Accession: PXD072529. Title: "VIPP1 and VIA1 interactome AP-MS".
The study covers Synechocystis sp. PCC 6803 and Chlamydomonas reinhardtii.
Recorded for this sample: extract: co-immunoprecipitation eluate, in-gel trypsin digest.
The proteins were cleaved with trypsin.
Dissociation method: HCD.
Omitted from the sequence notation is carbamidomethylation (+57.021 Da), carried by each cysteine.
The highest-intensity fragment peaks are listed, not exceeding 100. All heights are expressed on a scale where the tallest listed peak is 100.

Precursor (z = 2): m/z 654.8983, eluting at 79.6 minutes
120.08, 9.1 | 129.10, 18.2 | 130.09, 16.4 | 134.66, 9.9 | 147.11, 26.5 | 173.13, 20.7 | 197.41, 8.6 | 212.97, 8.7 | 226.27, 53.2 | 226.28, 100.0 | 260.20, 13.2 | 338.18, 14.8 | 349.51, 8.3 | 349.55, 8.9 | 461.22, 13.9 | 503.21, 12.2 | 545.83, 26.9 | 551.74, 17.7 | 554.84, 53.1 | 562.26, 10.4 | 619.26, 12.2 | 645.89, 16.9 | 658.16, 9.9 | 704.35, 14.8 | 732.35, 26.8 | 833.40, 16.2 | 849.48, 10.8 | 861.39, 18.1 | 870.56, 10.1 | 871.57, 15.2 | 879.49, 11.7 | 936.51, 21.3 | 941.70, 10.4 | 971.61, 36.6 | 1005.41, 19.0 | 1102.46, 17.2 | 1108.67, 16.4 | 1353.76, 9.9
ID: TVHTDVLLGLIK (99%)
PTMs: none; Theoretical neutral mass: 1307.7813 Da; Precursor mass error: +0.6 ppm; Backbone bonds with an ion: 7 of 11; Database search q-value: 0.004; Protein match: RNA helicase (CHLRE_07g329150v5, A0A2K3DJQ8); Position in protein: 210-221; Observed mass: 1307.782 Da; Order not shown by the fragments: T1-V2, D5-L8
Matched peaks:
y1-H2O	129.10
y1-NH3	130.09
y1	147.11
a2	173.13
y2	260.20
b3	338.18
y10-H2O++	545.83
y10++	554.84
precursor-H2O++	645.89
y8	870.56
b8	879.49
b9	936.51
y9	971.61
y10	1108.67